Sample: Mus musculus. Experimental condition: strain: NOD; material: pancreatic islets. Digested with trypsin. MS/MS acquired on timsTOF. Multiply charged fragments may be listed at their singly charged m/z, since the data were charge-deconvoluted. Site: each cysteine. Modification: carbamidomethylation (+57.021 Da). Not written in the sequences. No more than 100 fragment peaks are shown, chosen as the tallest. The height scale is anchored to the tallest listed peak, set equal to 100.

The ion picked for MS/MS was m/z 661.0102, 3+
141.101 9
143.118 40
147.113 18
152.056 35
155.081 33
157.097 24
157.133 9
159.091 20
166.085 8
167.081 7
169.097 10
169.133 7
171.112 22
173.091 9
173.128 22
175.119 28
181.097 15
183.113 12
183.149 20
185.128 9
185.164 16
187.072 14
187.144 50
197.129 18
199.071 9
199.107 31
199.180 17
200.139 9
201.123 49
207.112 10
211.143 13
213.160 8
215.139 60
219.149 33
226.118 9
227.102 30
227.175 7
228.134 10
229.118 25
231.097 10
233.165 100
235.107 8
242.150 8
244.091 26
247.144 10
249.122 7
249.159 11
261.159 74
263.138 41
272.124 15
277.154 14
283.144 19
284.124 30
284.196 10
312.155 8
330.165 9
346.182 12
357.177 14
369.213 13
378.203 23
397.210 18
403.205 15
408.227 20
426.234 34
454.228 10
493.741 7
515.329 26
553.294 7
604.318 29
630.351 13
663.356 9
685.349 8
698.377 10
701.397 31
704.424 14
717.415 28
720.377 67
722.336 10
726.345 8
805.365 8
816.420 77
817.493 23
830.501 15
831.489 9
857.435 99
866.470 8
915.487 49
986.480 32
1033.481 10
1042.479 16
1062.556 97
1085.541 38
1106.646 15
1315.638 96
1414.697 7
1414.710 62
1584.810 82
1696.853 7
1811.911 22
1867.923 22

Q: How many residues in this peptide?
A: The peptide has 19 residues.

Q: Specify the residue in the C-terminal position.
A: Arginine, R.

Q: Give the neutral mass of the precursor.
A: Subtract 1.00728 from the m/z and multiply the result by 3: 1980.009 Da.

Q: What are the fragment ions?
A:
mz,ion
175.119,y1
346.182,y3
663.356,y6
720.377,y7
857.435,y8
986.480,y9
493.741,y9++
1085.541,y10
1315.638,y12
1414.710,y13
1584.810,y15
1867.923,y18
171.112,b2
397.210,b4
454.228,b5
143.118,a2
369.213,a4
426.234,a5
284.124,internal GPE
312.155,internal VTE-H2O
330.165,internal VTE

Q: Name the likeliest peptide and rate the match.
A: IGPEGLVTEVEHGGFLGNR
P(correct): 0.99
Other contenders: none

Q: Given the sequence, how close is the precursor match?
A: A theoretical m/z of 661.0094 puts the error at +1.2 ppm.

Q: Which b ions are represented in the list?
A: b2, b4 and b5.

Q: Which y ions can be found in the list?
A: y1, y3, y6, y7, y8, y9, y10, y12, y13, y15 and y18.

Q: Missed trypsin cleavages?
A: None were missed.